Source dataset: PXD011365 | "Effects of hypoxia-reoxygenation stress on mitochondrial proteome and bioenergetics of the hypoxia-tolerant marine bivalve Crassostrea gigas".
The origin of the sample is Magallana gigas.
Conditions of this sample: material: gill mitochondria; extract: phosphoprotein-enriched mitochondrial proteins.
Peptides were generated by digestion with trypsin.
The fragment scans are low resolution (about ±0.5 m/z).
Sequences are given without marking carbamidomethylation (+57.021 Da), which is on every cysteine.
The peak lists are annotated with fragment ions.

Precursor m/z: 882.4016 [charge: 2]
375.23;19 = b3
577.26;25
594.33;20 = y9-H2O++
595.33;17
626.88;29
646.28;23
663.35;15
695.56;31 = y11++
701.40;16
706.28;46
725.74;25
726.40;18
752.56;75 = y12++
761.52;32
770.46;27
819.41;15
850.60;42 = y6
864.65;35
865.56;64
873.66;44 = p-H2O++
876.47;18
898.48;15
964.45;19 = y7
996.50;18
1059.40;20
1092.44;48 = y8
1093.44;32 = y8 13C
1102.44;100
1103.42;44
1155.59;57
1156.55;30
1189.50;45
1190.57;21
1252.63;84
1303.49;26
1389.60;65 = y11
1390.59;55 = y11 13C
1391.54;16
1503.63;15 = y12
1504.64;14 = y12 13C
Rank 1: M[+15.9949]INPSIQNDFSYYR (fairly high, 90%)
Modified residues: oxidation on M1
Molecular formula: C78H114N20O25S
Monoisotopic mass: 1762.7985 Da
Intensity explained: 35%
Cleavages seen: 5 of 13
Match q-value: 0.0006
Observed mass: 1762.789 Da